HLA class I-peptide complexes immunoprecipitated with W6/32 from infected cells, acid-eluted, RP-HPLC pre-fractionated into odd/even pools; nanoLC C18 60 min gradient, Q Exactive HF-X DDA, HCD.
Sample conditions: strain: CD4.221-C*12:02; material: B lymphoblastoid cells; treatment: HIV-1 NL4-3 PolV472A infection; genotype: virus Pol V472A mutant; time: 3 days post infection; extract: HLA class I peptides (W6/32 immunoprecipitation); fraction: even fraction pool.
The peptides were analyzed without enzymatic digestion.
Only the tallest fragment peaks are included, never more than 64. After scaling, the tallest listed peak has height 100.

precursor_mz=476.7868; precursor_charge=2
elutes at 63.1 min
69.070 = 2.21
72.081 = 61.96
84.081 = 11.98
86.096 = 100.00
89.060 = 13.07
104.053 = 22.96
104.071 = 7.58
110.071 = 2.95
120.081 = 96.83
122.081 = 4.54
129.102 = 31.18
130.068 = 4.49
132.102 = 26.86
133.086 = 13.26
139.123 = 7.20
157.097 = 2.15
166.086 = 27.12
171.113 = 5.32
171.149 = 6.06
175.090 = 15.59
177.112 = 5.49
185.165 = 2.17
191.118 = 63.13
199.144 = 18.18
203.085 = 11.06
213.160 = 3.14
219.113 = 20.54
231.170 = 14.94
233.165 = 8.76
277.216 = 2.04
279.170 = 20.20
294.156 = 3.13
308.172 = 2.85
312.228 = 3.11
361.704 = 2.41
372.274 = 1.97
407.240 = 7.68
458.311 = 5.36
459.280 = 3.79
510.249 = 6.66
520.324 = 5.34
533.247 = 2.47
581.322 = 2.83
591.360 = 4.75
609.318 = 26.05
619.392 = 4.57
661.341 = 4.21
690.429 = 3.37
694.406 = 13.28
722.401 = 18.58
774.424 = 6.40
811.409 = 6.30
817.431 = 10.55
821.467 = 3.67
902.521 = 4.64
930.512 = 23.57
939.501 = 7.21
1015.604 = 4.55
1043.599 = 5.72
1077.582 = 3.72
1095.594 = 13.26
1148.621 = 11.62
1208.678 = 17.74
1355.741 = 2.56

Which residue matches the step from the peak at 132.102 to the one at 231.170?
The spacing of 99.068 matches valine (V), whose residue mass is 99.068.

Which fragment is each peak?
132.102 is y1, 231.170 is y2, 203.085 is b2, 510.249 is b5, 609.318 is b6, 722.401 is b7, 361.704 is b7 2+, 821.467 is b8, 213.160 is y2-H2O, 175.090 is a2, 581.322 is a6, 694.406 is a7, 294.156 is internal GHV, 308.172 is internal LGH, 312.228 is internal VIV, 407.240 is internal LGHV, 72.081 is imm V, 86.096 is imm L/I, 104.053 is imm M, 110.071 is imm H

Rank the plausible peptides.
MALGHVIVL (high, 99%)

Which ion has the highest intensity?
The annotation at m/z 86.096 is imm L/I, which stands for the immonium ion of leucine or isoleucine.

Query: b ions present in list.
b2, b5, b6, b7 and b8.

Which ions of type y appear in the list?
y1 and y2.

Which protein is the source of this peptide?
Integrator complex subunit 10 (INTS10, Q9NVR2, Homo sapiens), residues 584 to 592.